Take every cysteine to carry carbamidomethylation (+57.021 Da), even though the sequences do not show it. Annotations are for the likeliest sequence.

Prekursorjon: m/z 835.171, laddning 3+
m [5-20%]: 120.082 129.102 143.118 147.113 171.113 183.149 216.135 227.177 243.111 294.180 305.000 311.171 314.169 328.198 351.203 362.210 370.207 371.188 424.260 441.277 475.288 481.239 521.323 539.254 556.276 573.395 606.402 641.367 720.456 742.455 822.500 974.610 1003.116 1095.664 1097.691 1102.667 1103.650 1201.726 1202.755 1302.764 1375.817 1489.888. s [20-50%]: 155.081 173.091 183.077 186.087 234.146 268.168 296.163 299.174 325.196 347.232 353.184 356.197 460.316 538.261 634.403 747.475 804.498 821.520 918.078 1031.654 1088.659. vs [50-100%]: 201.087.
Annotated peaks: b2 (201.09); y2 (234.15); b6-H2O (538.26); a2 (173.09); y10 (1088.66); b3-H2O (296.16); y3 (347.23); int(GQ) (186.09); y7 (821.52); y17++ (918.08); y4 (460.32); y7-NH3 (804.50); b2-H2O (183.08); int(GP) (155.08); y9 (1031.65); y14-NH3++ (747.48); int(PAR) (325.20); int(PARPVI) (634.40); b4-H2O (353.18); Imm-F (120.08); y1-H2O (129.10); b3 (314.17); b6-NH3 (539.25); int(LG) (171.11); int(ALGQ) (370.21); y19++ (1003.12); y1 (147.11); b5-H2O (481.24); y5 (573.40); y18++ (974.61); b6 (556.28); y2-H2O (216.14); y6 (720.46); y21++ (1095.66); int(ITF) (362.21); b13 (1302.76); int(LG-CO) (143.12); int(ITFL) (475.29); int(II) (227.18); b4 (371.19)
Call: EALGQGIPARPVIIGPITFLLLSK - 0.99
Modified residues: none; Elemental formula: C118H199N29O30; Monoisotopic mass: 2502.4938 Da; From protein: 5-methyltetrahydropteroyltriglutamate--homocysteine methyltransferase (metE, P9WK07); Protein positions: 150-173; Species: Mycobacterium tuberculosis; Stretches of unproven order: E1-A2, P8-I13, P16-I17

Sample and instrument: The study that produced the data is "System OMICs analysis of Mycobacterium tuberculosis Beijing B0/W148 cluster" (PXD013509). Source organism: Mycobacterium tuberculosis. Experimental condition: material: cells; medium: Middlebrook 7H9 with OADC; extract: whole-cell lysate, in-gel trypsin digest. The peptides result from digestion with trypsin. Mass spectrometer used: Q Exactive.